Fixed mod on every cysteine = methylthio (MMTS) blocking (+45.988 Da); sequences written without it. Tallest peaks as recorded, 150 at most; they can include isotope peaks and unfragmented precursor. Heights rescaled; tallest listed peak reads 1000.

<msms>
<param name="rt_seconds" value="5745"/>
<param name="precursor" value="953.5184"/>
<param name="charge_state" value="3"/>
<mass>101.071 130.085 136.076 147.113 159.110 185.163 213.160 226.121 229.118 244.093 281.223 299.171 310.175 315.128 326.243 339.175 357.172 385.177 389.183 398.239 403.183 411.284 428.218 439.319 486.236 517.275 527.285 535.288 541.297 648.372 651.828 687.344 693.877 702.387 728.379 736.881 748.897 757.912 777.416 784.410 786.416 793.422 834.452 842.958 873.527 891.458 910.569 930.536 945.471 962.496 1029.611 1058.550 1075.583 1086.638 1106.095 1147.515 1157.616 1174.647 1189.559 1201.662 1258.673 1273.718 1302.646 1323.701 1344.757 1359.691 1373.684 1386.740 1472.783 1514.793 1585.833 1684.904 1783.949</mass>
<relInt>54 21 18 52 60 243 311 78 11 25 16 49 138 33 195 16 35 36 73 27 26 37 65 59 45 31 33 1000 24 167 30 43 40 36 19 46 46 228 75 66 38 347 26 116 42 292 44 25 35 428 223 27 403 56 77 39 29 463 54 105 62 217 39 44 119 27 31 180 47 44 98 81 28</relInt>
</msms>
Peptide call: LVIIYRDGVGDGQQAVVLANELPQYK - 99%
Theoretical neutral mass: 2857.5338 Da; Explained intensity: 84%; Backbone bonds with an ion: 20 of 25; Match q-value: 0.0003
Interpreted peaks:
* 101.07 = immonium Q
* 130.09 = y(1)-NH3
* 136.08 = immonium Y
* 147.11 = y(1)
* 185.16 = a(2)
* 213.16 = b(2)
* 226.12 = PQ internal
* 244.09 = NE internal
* 299.17 = QAV internal
* 310.18 = y(2)
* 315.13 = ANE internal
* 326.24 = b(3)
* 389.18 = PQY internal
* 398.24 = QAVV internal
* 517.28 = y(4)-H2O
* 535.29 = y(4)
* 648.37 = y(5)
* 693.88 = b(13)(2+)
* 748.90 = b(14)-H2O(2+)
* 777.42 = y(6)
* 784.41 = b(15)-H2O(2+)
* 793.42 = b(15)(2+)
* 834.45 = b(16)-NH3(2+)
* 842.96 = b(16)(2+)
* 873.53 = b(7)
* 891.46 = y(7)
* 930.54 = b(8)
* 945.47 = y(8)-NH3
* 962.50 = y(8)
* 1029.61 = b(9)
* 1058.55 = y(9)-NH3
* 1075.58 = y(9)
* 1086.64 = b(10)
* 1106.10 = b(21)(2+)
* 1157.62 = y(10)-NH3
* 1174.65 = y(10)
* 1201.66 = b(11)
* 1258.67 = b(12)
* 1273.72 = y(11)
* 1323.70 = y(24)(2+)
* 1344.76 = y(12)
* 1386.74 = b(13)
* 1514.79 = b(14)
* 1585.83 = b(15)
* 1684.90 = b(16)

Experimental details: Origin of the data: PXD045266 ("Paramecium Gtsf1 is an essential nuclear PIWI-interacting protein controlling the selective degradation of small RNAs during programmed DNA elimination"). Sample species: Paramecium triaurelia. Sample conditions: strain: 51; material: whole cells; time: about 1.5 h before onset of autogamy; extract: anti-FLAG immunoprecipitation. Enzyme: trypsin. Mass spectrometer: LTQ Orbitrap Elite.